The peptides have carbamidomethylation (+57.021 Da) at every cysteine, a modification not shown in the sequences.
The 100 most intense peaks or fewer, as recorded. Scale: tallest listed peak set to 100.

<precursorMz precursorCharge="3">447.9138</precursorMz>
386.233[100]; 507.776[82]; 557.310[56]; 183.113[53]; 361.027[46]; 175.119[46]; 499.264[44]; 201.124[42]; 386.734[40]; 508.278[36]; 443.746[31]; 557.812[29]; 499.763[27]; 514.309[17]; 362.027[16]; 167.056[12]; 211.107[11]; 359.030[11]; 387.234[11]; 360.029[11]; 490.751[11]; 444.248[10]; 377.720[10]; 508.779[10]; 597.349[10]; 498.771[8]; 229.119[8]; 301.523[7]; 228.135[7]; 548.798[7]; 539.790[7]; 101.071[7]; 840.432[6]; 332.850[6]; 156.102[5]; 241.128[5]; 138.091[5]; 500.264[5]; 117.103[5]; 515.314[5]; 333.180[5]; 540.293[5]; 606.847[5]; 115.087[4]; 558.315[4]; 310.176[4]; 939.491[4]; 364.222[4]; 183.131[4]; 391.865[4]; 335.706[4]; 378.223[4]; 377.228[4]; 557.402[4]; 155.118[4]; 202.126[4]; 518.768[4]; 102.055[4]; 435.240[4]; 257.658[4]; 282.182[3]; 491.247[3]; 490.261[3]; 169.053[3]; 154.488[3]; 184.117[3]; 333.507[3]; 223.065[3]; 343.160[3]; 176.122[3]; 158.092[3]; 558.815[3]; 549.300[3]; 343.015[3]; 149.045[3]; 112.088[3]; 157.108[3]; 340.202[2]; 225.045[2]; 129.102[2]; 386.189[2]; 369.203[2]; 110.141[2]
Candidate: EVVQDTRPNKR [firm, 99%]
Modified residues: none
Elemental formula: C55H96N20O19
Calculated mass: 1340.7161 Da
Cleavages seen: 8 of 10
Measured neutral mass: 1340.720 Da
Order taken from the database: P8-K10
Matched peaks: 101.071 Imm-Q, 102.055 a1, 112.088 Imm-R-NH3, 157.108 y1-H2O, 158.092 y1-NH3, 175.119 y1, 176.122 y1 M+1, 201.124 a2, 202.126 a2 M+1, 211.107 b2-H2O, 228.135 int. VQ, 229.119 b2, 257.658 y4 2+, 310.176 b3-H2O, 335.706 y5 2+, 343.160 int. VQD, 377.228 y6-H2O 2+, 377.720 y6-NH3 2+, 378.223 y6-NH3 2+ M+1, 386.233 y6 2+, 386.734 y6 2+ M+1, 387.234 y6 2+ M+2, 443.746 y7 2+, 444.248 y7 2+ M+1, 498.771 y8-H2O 2+, 499.264 y8-NH3 2+, 499.763 y8-NH3 2+ M+1, 500.264 y8-NH3 2+ M+2, 507.776 y8 2+, 508.278 y8 2+ M+1, 508.779 y8 2+ M+2, 514.309 y4, 515.314 y4 M+1, 548.798 y9-NH3 2+, 549.300 y9-NH3 2+ M+1, 557.310 y9 2+, 557.812 y9 2+ M+1, 558.315 y9 2+ M+2, 558.815 y9 2+ M+3, 606.847 y10 2+

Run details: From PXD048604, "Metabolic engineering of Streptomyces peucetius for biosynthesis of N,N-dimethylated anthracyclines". The analysed material came from Streptomyces peucetius subsp. caesius. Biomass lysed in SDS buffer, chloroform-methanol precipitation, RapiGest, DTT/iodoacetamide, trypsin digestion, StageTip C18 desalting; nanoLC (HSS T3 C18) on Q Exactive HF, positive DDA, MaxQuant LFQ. Proteolytic enzyme: trypsin. Instrument and fragmentation method: Q Exactive HF, HCD.